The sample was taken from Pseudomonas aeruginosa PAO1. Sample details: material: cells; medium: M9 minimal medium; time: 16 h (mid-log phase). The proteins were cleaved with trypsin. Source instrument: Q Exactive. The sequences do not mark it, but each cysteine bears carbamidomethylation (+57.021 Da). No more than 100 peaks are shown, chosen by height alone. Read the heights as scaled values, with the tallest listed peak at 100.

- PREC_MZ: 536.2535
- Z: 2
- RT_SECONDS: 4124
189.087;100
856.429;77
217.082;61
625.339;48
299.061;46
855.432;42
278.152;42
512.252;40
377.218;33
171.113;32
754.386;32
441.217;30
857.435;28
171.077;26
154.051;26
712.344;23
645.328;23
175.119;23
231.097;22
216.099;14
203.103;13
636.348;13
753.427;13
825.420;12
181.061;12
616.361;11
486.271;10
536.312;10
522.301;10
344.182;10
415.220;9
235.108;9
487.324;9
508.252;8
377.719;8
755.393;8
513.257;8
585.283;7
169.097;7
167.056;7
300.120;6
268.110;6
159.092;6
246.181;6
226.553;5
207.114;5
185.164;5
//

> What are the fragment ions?
a2 = 189.09, int(ET-CO) = 203.10, int(AY-CO) = 207.11, b2 = 217.08, int(ET) = 231.10, int(AY) = 235.11, y2 = 278.15, b3-H2O = 300.12, int(TEI) = 344.18, int(TEIA) = 415.22, y3 = 441.22, y4 = 512.25, y4 isotope = 513.26, y5 = 625.34, y6 = 754.39, y6 isotope = 755.39, y7 = 855.43

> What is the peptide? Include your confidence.
SETEIAYMK [secure]

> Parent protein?
D-2-hydroxyglutarate dehydrogenase (PA0317, Q9I6H4), residues 436 to 444.